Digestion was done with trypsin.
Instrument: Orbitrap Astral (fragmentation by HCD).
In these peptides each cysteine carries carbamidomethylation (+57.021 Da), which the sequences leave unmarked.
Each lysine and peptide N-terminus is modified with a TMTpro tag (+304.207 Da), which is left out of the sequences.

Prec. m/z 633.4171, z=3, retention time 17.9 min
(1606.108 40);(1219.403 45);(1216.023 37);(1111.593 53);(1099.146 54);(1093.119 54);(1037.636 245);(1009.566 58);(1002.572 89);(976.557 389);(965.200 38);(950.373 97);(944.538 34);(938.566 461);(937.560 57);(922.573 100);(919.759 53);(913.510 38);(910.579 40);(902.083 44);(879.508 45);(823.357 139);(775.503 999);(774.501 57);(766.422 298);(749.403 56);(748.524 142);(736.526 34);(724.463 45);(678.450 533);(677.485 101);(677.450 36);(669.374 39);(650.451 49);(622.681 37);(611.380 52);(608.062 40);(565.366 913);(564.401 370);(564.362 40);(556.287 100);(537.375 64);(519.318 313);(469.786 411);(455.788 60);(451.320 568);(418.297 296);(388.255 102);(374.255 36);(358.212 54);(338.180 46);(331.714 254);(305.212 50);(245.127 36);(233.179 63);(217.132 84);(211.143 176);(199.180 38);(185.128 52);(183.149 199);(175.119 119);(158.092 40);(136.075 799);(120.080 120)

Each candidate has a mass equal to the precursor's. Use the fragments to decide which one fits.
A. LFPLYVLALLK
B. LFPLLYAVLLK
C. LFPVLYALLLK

The answer is LFPLYVLALLK, option A. Series b and y, matched ions: 9 for A, 6 for B and 6 for C.

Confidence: confident
Assigned peaks: 451.32 y1 | 564.40 y2 | 677.49 y3 | 748.52 y4 | 418.30 b1 | 565.37 b2 | 775.50 b4 | 938.57 b5 | 1037.64 b6 | 537.38 a2 | 183.15 internal PL-CO | 185.13 internal LA | 211.14 internal PL | 217.13 internal FP-CO | 245.13 internal FP | 358.21 internal FPL | 120.08 imm. F | 136.08 imm. Y | 305.21 whole tag